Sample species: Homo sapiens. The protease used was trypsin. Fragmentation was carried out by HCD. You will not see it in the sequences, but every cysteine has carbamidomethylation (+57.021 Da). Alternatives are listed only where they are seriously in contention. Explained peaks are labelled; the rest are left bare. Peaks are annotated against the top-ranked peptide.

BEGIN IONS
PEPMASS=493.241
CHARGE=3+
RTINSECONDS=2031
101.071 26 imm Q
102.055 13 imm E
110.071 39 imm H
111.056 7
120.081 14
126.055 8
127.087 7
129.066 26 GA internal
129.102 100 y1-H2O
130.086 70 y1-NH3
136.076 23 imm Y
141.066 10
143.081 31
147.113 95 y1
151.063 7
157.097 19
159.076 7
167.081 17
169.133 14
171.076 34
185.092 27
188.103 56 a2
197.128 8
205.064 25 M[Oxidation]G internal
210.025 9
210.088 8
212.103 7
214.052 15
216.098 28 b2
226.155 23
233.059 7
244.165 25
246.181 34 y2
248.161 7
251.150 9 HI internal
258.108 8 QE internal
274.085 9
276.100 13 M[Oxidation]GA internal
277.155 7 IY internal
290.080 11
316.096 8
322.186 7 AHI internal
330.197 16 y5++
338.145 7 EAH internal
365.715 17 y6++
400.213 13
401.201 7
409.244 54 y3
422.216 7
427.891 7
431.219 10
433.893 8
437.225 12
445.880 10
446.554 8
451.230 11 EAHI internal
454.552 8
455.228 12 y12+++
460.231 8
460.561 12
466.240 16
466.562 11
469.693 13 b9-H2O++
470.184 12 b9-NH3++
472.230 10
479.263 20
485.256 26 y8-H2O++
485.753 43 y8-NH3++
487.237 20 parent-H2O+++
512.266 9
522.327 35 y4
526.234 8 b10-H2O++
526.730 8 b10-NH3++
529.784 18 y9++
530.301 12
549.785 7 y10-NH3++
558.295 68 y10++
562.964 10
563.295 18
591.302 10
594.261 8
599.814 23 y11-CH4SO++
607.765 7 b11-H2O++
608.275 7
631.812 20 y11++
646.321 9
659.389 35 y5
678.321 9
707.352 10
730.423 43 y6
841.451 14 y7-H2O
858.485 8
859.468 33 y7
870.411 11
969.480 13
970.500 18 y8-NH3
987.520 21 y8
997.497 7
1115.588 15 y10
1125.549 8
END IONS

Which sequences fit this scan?
NTM[Oxidation]GAQEAHIYVK (confidence 99%)